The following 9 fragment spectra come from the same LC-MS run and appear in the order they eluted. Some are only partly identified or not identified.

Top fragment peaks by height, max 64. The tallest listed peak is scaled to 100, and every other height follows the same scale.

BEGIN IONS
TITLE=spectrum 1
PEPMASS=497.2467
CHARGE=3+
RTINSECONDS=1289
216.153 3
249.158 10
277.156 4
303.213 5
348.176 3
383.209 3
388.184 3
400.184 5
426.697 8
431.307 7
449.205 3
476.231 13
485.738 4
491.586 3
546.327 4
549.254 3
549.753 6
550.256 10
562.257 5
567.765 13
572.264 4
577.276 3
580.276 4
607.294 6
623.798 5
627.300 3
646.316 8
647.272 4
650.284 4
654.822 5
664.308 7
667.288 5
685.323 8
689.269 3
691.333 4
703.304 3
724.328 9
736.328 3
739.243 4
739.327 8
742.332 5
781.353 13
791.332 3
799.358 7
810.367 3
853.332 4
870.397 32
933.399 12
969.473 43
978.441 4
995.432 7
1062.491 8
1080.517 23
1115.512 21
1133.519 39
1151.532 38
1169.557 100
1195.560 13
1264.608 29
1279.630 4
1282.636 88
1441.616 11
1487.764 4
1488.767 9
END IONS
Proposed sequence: YLAEVATGDDKKR, carrying an aluminium ion in place of three protons (+23.958 Da) at an undetermined site
Certainty: uncertain, 40%
Alternative assignments: anything else - uncertain, 60%
Labelled peaks:
  249.158 a2
  277.156 b2
  303.213 y2
  431.307 y3
  449.205 y8-NH3++
  546.327 y4
  607.294 y11++
  654.822 y12-H2O++
  685.323 y5
  724.328 y6-H2O
  742.332 y6
  1195.560 y11-H2O

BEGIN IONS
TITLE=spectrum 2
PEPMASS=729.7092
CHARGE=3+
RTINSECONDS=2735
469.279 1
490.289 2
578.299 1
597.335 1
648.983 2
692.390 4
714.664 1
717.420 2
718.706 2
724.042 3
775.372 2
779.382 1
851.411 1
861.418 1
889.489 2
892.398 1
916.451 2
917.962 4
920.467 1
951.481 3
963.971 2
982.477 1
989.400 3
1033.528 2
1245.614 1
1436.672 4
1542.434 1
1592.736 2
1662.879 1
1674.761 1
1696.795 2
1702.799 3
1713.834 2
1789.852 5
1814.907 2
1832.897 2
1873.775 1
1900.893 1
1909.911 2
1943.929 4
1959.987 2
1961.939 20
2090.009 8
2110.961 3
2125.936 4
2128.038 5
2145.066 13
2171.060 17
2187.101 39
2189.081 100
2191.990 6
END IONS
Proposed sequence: VQQLQISVDQHGDNLKNTK and a sodium ion in place of a proton (+21.982 Da), position not fixed by the fragments
Certainty: uncertain, 40%
Alternative assignments: anything else - uncertain, 60%
Labelled peaks:
  469.279 b4
  490.289 y4
  597.335 b5
  717.420 y6
  724.042 parent-NH3+++
  851.411 y15-NH3++
  889.489 y8
  916.451 y16++
  1033.528 b9
  1814.907 y16-NH3
  1959.987 y17
  2187.101 parent

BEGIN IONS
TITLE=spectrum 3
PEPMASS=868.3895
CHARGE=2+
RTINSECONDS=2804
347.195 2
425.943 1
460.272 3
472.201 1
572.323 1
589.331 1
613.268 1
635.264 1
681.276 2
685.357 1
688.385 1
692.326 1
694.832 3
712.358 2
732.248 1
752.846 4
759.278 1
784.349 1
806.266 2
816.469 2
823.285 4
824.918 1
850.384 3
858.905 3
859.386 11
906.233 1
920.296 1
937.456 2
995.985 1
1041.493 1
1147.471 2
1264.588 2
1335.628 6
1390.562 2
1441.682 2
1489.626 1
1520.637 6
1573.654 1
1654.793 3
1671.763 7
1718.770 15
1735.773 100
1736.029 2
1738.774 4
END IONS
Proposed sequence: not identified

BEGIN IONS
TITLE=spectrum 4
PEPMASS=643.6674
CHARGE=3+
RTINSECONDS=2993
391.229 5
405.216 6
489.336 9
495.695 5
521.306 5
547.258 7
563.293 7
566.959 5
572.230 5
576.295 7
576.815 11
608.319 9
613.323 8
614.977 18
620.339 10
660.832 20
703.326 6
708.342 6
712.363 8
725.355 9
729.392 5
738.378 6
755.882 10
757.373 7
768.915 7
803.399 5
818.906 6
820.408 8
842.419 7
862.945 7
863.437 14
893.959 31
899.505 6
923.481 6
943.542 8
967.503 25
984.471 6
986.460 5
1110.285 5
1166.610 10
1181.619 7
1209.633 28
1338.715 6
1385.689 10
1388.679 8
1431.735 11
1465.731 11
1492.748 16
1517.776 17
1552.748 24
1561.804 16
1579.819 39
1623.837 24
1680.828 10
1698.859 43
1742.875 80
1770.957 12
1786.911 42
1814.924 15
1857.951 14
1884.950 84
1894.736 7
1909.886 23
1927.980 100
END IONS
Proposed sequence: AAYLQETGKPLDETLKK and an aluminium ion in place of three protons (+23.958 Da), position not fixed by the fragments
Certainty: probable, 90%
Labelled peaks:
  489.336 y4
  576.815 y10++
  755.882 y13++
  757.373 y6
  818.906 b15-H2O++
  893.959 y15++
  967.503 y8
  1492.748 y13-H2O
  1623.837 y14
  1786.911 y15
  1857.951 y16

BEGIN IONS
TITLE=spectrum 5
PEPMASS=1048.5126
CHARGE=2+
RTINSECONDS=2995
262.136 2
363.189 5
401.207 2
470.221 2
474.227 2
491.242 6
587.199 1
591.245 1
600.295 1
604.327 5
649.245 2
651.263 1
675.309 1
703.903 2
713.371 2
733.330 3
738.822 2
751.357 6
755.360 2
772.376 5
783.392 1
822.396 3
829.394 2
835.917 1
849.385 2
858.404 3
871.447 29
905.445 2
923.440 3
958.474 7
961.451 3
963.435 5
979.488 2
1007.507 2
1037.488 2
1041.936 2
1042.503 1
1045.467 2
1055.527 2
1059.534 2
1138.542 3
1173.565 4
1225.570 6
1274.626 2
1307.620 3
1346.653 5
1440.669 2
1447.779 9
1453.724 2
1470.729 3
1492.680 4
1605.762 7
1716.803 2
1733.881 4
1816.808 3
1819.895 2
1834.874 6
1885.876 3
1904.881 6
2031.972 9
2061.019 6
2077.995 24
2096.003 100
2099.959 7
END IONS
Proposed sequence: SAELNKEVSTNTAM(ox)IQTS(fo)K
Certainty: favoured, 80%
Alternative assignments: SAELNKEVSTNTAM(ox)IQTSK(fo) - outside chance, 5%
Same sequence; the site is what is uncertain.
Labelled peaks for the leading candidate:
  262.136 y2
  363.189 y3
  401.207 b4
  474.227 y4-NH3
  491.242 y4
  604.327 y5
  751.357 y6
  755.360 b7-NH3
  772.376 b7
  822.396 y7
  858.404 b16-H2O++
  871.447 b8
  905.445 y8-H2O
  923.440 y8
  958.474 b9
  1037.488 y9
  1042.503 b10-NH3
  1059.534 b10
  1138.542 y10
  1173.565 b11
  1225.570 y11
  1274.626 b12
  1307.620 y12-NH3
  1492.680 b14
  1605.762 b15
  1716.803 b16-NH3
  1834.874 b17
  2096.003 parent

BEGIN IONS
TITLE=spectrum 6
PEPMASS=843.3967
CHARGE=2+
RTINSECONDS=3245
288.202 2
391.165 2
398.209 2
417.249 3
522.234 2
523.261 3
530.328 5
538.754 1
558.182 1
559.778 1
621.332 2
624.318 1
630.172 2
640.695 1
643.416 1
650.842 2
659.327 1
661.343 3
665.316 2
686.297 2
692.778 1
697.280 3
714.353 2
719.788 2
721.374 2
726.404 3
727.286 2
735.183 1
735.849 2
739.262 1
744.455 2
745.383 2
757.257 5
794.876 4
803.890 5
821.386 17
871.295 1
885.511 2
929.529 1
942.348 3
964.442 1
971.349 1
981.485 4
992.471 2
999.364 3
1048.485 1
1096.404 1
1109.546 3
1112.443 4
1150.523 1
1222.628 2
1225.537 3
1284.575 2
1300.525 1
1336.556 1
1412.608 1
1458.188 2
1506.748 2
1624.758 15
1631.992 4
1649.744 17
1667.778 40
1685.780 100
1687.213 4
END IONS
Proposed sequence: SEADSDKNATILELR with an aluminium ion in place of three protons (+23.958 Da); the site is not settled
Certainty: uncertain, 40%
Alternative assignments: anything else - uncertain, 60%
Labelled peaks:
  288.202 y2
  417.249 y3
  530.328 y4
  643.416 y5
  739.262 b7-H2O
  744.455 y6
  757.257 b7
  871.295 b8
  929.529 y8
  942.348 b9
  1685.780 parent

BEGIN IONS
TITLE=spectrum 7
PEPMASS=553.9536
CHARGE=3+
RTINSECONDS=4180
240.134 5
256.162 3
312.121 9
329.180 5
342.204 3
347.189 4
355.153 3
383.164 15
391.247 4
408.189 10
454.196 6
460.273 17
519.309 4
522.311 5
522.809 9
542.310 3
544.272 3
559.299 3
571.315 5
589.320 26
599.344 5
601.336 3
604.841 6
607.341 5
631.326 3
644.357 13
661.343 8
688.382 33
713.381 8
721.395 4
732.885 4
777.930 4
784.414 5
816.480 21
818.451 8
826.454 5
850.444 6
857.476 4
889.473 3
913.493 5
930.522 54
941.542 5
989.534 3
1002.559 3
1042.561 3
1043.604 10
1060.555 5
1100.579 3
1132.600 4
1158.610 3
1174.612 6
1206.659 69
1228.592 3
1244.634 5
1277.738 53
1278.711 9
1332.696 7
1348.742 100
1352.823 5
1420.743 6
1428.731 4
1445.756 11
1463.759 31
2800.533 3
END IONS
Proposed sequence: DVD(-h2o)AAYLNKVELEAK
Certainty: uncertain, 55%
Alternative assignments: D(-h2o)VDAAYLNKVELEAK - outside chance, 30%
Same sequence; the site is what is uncertain.
Labelled peaks for the leading candidate:
  312.121 b3
  329.180 y3-H2O
  342.204 internal VEL
  347.189 y3
  454.196 b5
  460.273 y4
  522.311 y9++
  571.315 y5-H2O
  589.320 y5
  688.382 y6
  816.480 y7
  913.493 y8-NH3
  930.522 y8
  1043.604 y9
  1206.659 y10
  1348.742 y12
  1428.731 y13-NH3
  1445.756 y13

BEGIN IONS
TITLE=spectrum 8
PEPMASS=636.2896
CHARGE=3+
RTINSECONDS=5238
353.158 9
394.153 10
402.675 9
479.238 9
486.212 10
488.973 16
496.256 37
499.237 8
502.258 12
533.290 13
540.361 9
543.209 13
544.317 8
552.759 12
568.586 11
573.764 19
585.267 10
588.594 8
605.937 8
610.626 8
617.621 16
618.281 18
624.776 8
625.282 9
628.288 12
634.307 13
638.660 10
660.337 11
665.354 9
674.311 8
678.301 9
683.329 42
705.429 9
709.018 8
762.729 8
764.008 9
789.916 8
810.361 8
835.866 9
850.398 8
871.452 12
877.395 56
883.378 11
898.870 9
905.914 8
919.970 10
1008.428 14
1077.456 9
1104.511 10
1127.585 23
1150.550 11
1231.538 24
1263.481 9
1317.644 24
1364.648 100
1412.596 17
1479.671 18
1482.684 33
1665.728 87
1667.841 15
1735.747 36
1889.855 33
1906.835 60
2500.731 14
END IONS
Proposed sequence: GPSWDPFRDW(kyn)YPHSR
Certainty: outside chance, 35%
Alternative assignments: anything else - favoured, 65%
Labelled peaks:
  479.238 y4-NH3
  496.256 y4
  543.209 b5
  624.776 b10++
  625.282 b10++ M+1
  634.307 y9++
  674.311 y10-NH3++
  1231.538 b10-NH3
  1364.648 y10
  1479.671 y11
  1665.728 y12
  1735.747 y13-NH3

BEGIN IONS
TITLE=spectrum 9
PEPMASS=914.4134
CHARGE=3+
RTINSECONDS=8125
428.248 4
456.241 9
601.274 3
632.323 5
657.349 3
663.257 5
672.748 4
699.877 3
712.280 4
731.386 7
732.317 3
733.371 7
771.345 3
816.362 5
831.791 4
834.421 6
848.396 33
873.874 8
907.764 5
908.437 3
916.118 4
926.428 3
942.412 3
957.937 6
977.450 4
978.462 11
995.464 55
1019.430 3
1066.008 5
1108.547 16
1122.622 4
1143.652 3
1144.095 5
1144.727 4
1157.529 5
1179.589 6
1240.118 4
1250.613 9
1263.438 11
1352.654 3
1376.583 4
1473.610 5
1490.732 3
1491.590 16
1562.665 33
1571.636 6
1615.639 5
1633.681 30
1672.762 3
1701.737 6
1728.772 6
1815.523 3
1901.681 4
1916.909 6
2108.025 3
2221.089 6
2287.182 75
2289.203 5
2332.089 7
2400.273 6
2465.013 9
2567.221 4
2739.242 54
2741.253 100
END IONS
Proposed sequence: SSSFSDTLEESSPIAAIFDTENLEK and an aluminium ion in place of three protons (+23.958 Da), position not fixed by the fragments
Certainty: uncertain, 40%
Alternative assignments: anything else - uncertain, 60%
Labelled peaks:
  632.323 y5
  712.280 b7
  733.371 y6
  848.396 y7
  977.450 y8-H2O
  995.464 y8
  1066.008 y19++
  1108.547 y9
  1179.589 y10
  1250.613 y11
  1263.438 b12-H2O
  1473.610 b14-H2O
  1491.590 b14
  1562.665 b15
  1615.639 b16-H2O
  1633.681 b16
  1728.772 b17-H2O

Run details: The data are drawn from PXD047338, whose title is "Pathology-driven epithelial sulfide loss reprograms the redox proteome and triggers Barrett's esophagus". Sample from Homo sapiens. The study examines protein persulfidation and total proteome changes in esophageal epithelium across healthy squamous, reflux-exposed (GERD) and metaplastic (Barrett's esophagus) tissue from patients. Experimental models altering hydrogen sulfide levels are also used. Sample details: material: esophageal biopsy. The sample was digested using trypsin. Acquisition instrument: timsTOF Pro 2.